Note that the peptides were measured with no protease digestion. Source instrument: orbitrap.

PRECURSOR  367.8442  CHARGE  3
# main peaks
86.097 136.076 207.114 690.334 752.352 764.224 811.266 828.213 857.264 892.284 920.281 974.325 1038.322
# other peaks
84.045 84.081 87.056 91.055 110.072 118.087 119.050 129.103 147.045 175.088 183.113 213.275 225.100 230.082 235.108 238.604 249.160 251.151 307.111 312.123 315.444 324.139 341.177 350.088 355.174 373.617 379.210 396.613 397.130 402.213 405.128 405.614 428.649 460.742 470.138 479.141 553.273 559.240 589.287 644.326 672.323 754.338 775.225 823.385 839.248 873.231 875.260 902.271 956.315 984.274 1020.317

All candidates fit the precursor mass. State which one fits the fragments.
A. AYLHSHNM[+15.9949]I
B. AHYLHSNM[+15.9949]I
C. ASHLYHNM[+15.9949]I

A, that is, AYLHSHNM[+15.9949]I. Matched b and y ions by option: 4 for A, 2 for B and 2 for C.

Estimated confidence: very likely
Identified fragments: 136.076 imm. Y | 86.097 imm. L/I | 207.114 a2 | 690.334 y6-CH4SO | 823.385 b7 | 110.072 imm. H | 754.338 y6 | 87.056 imm. N | 235.108 b2 | 553.273 y5-CH4SO | 355.174 b6 2+